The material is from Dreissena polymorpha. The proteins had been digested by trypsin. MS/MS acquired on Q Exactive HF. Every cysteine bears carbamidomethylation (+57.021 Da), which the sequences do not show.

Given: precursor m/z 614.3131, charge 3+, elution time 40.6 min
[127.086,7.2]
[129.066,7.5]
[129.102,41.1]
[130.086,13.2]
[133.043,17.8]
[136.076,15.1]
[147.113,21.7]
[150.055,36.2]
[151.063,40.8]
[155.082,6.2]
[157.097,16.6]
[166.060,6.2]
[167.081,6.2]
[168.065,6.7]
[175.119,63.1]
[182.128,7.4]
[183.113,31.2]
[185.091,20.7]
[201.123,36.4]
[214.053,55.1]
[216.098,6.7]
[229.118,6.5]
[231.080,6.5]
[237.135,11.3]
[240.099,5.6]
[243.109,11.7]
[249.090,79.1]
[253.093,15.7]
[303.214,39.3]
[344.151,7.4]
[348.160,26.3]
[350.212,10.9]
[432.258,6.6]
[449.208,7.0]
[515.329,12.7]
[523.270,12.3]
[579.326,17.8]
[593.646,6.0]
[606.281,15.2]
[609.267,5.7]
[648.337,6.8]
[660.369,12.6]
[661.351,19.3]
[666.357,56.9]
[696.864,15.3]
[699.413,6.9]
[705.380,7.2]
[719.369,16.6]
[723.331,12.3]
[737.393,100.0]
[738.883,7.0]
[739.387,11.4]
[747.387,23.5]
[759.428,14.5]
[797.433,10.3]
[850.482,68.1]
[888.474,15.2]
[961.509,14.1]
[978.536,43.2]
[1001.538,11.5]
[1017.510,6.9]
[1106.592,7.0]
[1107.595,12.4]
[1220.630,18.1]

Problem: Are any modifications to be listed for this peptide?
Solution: Yes. The peptide carries the following: oxidation on M2.

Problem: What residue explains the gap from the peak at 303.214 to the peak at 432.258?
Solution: The step is 129.044; glutamate (E) has residue mass 129.043 and matches it.

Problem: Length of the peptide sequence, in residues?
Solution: Length: 16 residues.

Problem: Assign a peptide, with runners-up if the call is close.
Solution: TM(ox)VTATNQQLASFEKR - very high, 99%

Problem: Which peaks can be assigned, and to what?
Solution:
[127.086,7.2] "none"
[129.066,7.5] "none"
[129.102,41.1] "none"
[130.086,13.2] "none"
[133.043,17.8] "none"
[136.076,15.1] "none"
[147.113,21.7] "none"
[150.055,36.2] "none"
[151.063,40.8] "none"
[155.082,6.2] "none"
[157.097,16.6] "none"
[166.060,6.2] "none"
[167.081,6.2] "none"
[168.065,6.7] "none"
[175.119,63.1] "y1"
[182.128,7.4] "none"
[183.113,31.2] "internal VT-H2O"
[185.091,20.7] "b2-CH4SO"
[201.123,36.4] "internal VT"
[214.053,55.1] "none"
[216.098,6.7] "internal TN"
[229.118,6.5] "none"
[231.080,6.5] "b2-H2O"
[237.135,11.3] "none"
[240.099,5.6] "none"
[243.109,11.7] "internal NQ"
[249.090,79.1] "b2"
[253.093,15.7] "none"
[303.214,39.3] "y2"
[344.151,7.4] "none"
[348.160,26.3] "b3"
[350.212,10.9] "none"
[432.258,6.6] "y3"
[449.208,7.0] "b4"
[515.329,12.7] "none"
[523.270,12.3] "none"
[579.326,17.8] "y4"
[593.646,6.0] "none"
[606.281,15.2] "none"
[609.267,5.7] "none"
[648.337,6.8] "y5-H2O"
[660.369,12.6] "none"
[661.351,19.3] "y11^2"
[666.357,56.9] "y5"
[696.864,15.3] "y12^2"
[699.413,6.9] "none"
[705.380,7.2] "none"
[719.369,16.6] "none"
[723.331,12.3] "none"
[737.393,100.0] "y6"
[738.883,7.0] "y13-NH3^2"
[739.387,11.4] "y13-NH3^2 M+1"
[747.387,23.5] "y13^2"
[759.428,14.5] "none"
[797.433,10.3] "none"
[850.482,68.1] "y7"
[888.474,15.2] "none"
[961.509,14.1] "y8-NH3"
[978.536,43.2] "y8"
[1001.538,11.5] "none"
[1017.510,6.9] "none"
[1106.592,7.0] "y9"
[1107.595,12.4] "none"
[1220.630,18.1] "y10"

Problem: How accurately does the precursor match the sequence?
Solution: That is an error of +1.4 ppm, since the calculated m/z is 614.3122.

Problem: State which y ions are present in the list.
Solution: y1, y2, y3, y4, y5, y6, y7, y8, y9, y10, y11, y12 and y13.

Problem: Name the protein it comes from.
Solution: Fibrinogen C-terminal domain-containing protein (DPMN_177885, A0A9D4EDV8), residues 29 to 44; the same sequence is also encoded elsewhere (other genes: 3).

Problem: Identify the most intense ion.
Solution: The signal at m/z 737.393 is annotated y6: the last 6 residues (ASFEKR), charge 1+.